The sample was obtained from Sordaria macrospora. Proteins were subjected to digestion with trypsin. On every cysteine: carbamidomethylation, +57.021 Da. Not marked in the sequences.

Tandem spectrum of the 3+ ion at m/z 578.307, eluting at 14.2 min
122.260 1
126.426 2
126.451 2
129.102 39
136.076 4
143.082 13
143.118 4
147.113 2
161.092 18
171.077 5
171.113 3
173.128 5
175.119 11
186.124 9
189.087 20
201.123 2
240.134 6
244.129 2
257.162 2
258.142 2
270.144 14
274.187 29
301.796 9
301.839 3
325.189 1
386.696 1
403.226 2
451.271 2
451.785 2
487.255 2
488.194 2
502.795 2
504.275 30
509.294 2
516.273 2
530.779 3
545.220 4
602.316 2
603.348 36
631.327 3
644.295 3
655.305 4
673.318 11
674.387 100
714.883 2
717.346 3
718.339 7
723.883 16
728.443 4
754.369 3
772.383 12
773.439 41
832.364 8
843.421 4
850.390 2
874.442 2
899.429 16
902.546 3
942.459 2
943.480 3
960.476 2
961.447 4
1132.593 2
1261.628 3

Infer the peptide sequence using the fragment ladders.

Precursor record: m/z 578.307 | charge 3+ | neutral mass 1731.899 Da.

y ions read from the C-terminal end; the starting point is water plus a proton (19.018):
y1 175.119: +156.101 = R
y2 274.187: +99.068 = V
y3 403.226: +129.039 = E
y4 504.275: +101.049 = T
y5 603.348: +99.073 = V
y6 674.387: +71.039 = A
y7 773.439: +99.052 = V
Whole peptide (MH+) minus the last y ion: 959.47 = an unresolved gap

b series (read from the N-terminus; start 1.007, a proton):
b2 189.087: +188.080 = a gap, perhaps G + M, or S + T
b(n) 602.316: +413.229 = an unresolved gap
b(n) 717.346: +115.030 = D
b(n) 832.364: +115.018 = D
b(n) 960.476: +128.112 = K

The steps fix {188.080}{413.229}DDKVAVTEVR, where a mass stands for residues that they leave open.

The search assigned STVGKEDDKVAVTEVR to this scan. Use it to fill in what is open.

Gap 188.080 -> ST (188.080)
Gap 413.229 -> VGKE (413.227)
Calculated mass 1731.900 Da; observed 1731.899 Da.

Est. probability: 0.99
Fragment matches:
mz,ion
674.387,y6
773.439,y7
603.348,y5
504.275,y4
274.187,y2
189.087,b2
161.092,a2
270.144,b3-H2O
175.119,y1
186.124,GK internal
832.364,b8
240.134,KE-H2O internal
173.128,TV-CO internal
171.077,b2-H2O
143.118,VA-CO internal
171.113,VA internal
717.346,b7
487.255,y4-NH3
942.459,b9-H2O
602.316,b6
257.162,y2-NH3
403.226,y3
244.129,y4-NH3(2+)
960.476,b9
714.883,y13-NH3(2+)
451.271,y8(2+)
201.123,TV internal
258.142,KE internal